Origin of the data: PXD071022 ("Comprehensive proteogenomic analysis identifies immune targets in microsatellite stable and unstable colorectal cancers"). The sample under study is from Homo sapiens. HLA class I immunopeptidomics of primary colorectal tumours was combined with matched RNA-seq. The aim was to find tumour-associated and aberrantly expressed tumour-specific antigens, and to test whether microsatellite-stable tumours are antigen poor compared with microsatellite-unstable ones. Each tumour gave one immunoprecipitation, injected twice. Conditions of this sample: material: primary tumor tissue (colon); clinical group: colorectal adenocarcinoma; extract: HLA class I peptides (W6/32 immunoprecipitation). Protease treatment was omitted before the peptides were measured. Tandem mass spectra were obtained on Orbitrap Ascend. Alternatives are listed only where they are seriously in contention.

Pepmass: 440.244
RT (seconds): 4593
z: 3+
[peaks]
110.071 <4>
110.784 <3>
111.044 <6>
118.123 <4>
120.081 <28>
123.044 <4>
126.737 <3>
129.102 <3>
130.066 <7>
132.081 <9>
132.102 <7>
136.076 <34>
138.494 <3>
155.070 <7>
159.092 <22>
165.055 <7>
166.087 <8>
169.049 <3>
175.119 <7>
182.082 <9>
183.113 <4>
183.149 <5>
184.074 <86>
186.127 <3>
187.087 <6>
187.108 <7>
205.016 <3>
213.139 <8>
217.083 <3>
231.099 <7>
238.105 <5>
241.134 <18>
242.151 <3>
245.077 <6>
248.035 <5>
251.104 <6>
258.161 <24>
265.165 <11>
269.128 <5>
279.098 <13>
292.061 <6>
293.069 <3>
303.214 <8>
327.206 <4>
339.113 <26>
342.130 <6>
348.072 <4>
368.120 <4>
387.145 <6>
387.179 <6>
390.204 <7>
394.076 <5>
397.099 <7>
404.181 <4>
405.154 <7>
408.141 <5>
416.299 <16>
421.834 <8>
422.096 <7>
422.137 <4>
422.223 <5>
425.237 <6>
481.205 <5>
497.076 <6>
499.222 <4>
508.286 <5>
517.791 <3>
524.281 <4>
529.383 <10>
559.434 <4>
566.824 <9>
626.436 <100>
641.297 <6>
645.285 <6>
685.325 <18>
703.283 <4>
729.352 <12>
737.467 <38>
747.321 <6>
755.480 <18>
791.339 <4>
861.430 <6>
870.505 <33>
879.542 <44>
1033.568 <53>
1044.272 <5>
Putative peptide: WVYDEPLLKR [almost certain]
Molecular formula: C63H95N15O16; Share of listed intensity explained: 40%; Bond coverage: 9 of 9; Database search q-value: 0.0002; Source protein: Oxysterol-binding protein-related protein 9 (OSBPL9, Q96SU4); Observed mass: 1317.710 Da; Stretches of unproven order: none
Marked peaks:
immonium Y: 136.076
immonium W: 159.092
y1: 175.119
a2: 258.161
y2: 303.214
int DEP: 342.130
int YDE: 408.141
y3: 416.299
y8-H2O++: 508.286
y4: 529.383
y9++: 566.824
y5: 626.436
y6-H2O: 737.467
y6: 755.480
y7: 870.505
y8: 1033.568